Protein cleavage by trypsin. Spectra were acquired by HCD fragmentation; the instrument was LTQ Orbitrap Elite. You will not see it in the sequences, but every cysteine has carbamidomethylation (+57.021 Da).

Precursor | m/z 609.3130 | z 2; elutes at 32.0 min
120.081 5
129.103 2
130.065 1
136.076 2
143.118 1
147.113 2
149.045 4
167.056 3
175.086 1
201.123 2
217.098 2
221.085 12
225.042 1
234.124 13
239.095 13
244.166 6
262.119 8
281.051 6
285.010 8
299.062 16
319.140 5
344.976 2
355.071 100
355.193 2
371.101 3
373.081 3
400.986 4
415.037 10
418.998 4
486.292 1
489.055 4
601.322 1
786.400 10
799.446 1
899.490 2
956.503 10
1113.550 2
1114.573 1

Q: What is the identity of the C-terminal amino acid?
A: That is lysine (K).

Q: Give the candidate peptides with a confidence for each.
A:
1. NFGIGQDIQ[Deamidated]PK: fairly high, 95%

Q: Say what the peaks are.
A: imm(F) = 120.081, y(1)-H2O = 129.103, y(1) = 147.113, a(2) = 234.124, y(2) = 244.166, b(2) = 262.119, b(3) = 319.140, y(4) = 486.292, y(5) = 601.322, y(7) = 786.400, y(8) = 899.490, y(9) = 956.503

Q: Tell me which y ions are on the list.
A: y1, y2, y4, y5, y7, y8 and y9.

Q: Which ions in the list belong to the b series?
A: b2 and b3.

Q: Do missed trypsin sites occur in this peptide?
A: No, none.